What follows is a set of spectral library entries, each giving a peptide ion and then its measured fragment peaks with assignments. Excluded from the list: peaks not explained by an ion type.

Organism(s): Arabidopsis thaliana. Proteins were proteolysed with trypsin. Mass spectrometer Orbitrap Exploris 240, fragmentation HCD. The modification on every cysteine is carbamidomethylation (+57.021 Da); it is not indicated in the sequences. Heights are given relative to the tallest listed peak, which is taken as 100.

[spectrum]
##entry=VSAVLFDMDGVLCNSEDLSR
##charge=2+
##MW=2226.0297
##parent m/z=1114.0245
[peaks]
1870.862 (I=19) <y(16)>
1757.742 (I=50) <y(15)>
1610.694 (I=56) <y(14)>
1495.656 (I=36) <y(13)>
1364.614 (I=54) <y(12)>
1249.587 (I=81) <y(11)>
1192.577 (I=21) <y(10)>
1093.500 (I=100) <y(9)>
980.413 (I=60) <y(8)>
820.391 (I=20) <y(7)>
706.335 (I=15) <y(6)>
490.264 (I=22) <y(4)>
470.297 (I=15) <b(5)>
375.237 (I=28) <y(3)>
371.230 (I=46) <SAVL internal>
357.215 (I=38) <b(4)>
329.222 (I=40) <a(4)>
262.153 (I=17) <y(2)>
258.147 (I=53) <b(3)>
240.135 (I=78) <b(3)-H2O>
213.161 (I=19) <VL internal>
185.166 (I=20) <VL-CO internal>
175.120 (I=37) <y(1)>
171.114 (I=15) <AV internal>
169.098 (I=28) <b(2)-H2O>
143.119 (I=19) <AV-CO internal>
120.081 (I=42) <immonium F>
Reliability: near certain

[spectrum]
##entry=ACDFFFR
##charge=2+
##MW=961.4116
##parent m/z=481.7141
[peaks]
731.353 (I=18) <y(5)>
616.329 (I=8) <y(4)>
232.076 (I=6) <b(2)>
204.082 (I=5) <a(2)>
175.119 (I=40) <y(1)>
120.081 (I=100) <immonium F>
Reliability: very likely

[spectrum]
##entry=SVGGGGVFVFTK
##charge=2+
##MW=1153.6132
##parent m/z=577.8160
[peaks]
968.524 (I=30) <y(10)>
911.497 (I=3) <y(9)>
854.486 (I=3) <y(8)>
797.457 (I=3) <y(7)>
641.367 (I=7) <y(5)>
494.298 (I=3) <y(4)>
395.231 (I=8) <y(3)>
248.163 (I=3) <y(2)>
187.106 (I=15) <b(2)>
159.113 (I=100) <a(2)>
147.114 (I=7) <y(1)>
129.103 (I=7) <y(1)-H2O>
120.081 (I=12) <immonium F>
Reliability: near certain